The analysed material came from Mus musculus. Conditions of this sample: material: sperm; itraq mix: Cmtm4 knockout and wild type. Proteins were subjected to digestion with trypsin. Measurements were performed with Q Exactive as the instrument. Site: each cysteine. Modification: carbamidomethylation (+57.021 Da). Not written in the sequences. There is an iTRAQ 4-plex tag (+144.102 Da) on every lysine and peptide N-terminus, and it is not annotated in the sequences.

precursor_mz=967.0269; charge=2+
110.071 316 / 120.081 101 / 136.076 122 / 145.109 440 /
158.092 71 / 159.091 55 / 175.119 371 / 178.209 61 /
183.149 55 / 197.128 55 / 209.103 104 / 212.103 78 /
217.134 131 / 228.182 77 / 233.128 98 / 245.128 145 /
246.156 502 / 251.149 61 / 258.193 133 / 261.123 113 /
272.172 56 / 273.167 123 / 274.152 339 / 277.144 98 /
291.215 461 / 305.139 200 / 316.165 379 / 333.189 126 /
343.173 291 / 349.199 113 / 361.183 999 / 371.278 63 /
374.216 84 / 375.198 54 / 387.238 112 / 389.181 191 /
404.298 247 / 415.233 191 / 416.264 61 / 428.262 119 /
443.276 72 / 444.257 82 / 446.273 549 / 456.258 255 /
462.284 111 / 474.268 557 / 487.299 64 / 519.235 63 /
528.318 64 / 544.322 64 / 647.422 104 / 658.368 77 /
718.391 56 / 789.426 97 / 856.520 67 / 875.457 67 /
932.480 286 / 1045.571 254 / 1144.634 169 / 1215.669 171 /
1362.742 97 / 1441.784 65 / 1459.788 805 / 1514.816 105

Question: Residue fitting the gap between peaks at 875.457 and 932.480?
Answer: The step is 57.023; glycine (G) has residue mass 57.021 and matches it.

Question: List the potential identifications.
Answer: ESIPFAVIGSNTVVEAR
P(correct): 0.99

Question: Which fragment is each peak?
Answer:
120.081 F immonium
145.109 intact tag
158.092 y1-NH3
175.119 y1
217.134 internal PF-CO
245.128 internal PF
246.156 y2
274.152 b1
316.165 internal PFA
333.189 a2
343.173 b2-H2O
361.183 b2
375.198 y3
415.233 internal PFAV
446.273 a3
456.258 b3-H2O
474.268 b3
528.318 internal PFAVI
718.391 b5
789.426 b6
875.457 y8
932.480 y9
1045.571 y10
1144.634 y11
1215.669 y12
1362.742 y13
1441.784 b13-H2O
1459.788 b13

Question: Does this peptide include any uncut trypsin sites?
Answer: The peptide contains none.